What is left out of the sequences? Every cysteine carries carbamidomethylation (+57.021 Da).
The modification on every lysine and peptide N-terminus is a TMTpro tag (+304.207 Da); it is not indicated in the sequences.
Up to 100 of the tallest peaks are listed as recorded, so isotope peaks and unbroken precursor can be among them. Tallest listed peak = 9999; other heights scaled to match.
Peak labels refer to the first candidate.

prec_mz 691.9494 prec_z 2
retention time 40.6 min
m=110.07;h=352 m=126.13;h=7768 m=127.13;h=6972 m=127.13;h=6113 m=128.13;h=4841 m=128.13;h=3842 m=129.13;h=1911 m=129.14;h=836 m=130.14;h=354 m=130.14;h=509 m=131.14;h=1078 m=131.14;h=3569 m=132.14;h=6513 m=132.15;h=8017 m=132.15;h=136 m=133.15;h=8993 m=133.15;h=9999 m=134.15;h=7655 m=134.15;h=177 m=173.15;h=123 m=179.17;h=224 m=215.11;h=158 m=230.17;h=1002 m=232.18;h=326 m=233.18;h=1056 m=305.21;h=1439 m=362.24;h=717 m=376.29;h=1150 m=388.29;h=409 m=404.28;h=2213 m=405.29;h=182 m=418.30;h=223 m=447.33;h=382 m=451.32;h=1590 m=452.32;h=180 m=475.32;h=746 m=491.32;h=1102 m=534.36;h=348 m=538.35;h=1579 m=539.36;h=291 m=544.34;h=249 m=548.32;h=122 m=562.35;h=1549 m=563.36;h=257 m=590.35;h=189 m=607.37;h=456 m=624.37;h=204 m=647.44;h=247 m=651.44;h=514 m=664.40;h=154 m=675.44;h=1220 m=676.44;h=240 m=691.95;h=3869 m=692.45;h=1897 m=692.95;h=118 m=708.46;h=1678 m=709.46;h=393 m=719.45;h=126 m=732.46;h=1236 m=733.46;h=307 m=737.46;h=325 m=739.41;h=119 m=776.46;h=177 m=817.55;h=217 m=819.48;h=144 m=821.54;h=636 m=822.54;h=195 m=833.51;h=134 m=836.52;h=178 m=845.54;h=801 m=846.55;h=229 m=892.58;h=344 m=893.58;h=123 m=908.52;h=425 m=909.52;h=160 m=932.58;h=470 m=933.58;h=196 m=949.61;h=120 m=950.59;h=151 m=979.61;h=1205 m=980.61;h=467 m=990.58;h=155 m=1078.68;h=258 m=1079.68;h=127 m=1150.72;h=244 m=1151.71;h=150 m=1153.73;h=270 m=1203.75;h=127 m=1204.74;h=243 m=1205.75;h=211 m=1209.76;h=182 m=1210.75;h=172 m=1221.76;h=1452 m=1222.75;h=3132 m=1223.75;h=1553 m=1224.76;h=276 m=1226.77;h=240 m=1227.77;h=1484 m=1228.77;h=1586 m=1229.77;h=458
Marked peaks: y1 +K at 451.32, y2 +S at 538.35, y3 +L at 651.44, y4 +G at 708.46, y5 +L at 821.54, y6 +A at 892.58, y7 +S at 979.61, b1 +V at 404.28, b2 +S at 491.32, b3 +A at 562.35, b4 +L at 675.44, b5 +G at 732.46, b6 +L at 845.54, b7 +S at 932.58, b3-H2O at 544.34, a1 at 376.29, a3 at 534.36, a4 at 647.44, precursor++ at 691.95, whole tag at 305.21, reporter ion at 126.13, reporter ion at 127.13, reporter ion at 127.13, reporter ion at 128.13, reporter ion at 128.13, reporter ion at 129.13, reporter ion at 129.14, reporter ion at 130.14, reporter ion at 130.14, reporter ion at 131.14, reporter ion at 131.14, reporter ion at 132.14, reporter ion at 132.15, reporter ion at 132.15, reporter ion at 133.15, reporter ion at 133.15, reporter ion at 134.15, reporter ion at 134.15, b1 isotope at 405.29, y1 isotope at 452.32, y2 isotope at 539.36, b3 isotope at 563.36, b4 isotope at 676.44, precursor++ isotope at 692.45, precursor++ 2nd isotope at 692.95, y4 isotope at 709.46, b5 isotope at 733.46, y5 isotope at 822.54, b6 isotope at 846.55, y6 isotope at 893.58, b7 isotope at 933.58, y7 isotope at 980.61
Likeliest peptide: VSALGLSK (very strong)
Chemical formula: C50[13C]14H113N11[15N]4O17
Calculated monoisotopic mass: 1381.8790 Da
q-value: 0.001
Taxon: Homo sapiens
Observed mass: 1381.884 Da
Residues whose order the peaks leave open: none

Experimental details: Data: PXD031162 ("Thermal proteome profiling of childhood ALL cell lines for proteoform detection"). Source species: Homo sapiens. Recorded for this sample: material: cells; health: childhood B cell precursor acute lymphoblastic leukemia; extract: soluble protein after heat treatment; fraction: 56. Cleavage enzyme: trypsin. Fragmentation by HCD; spectra measured on Q Exactive HF.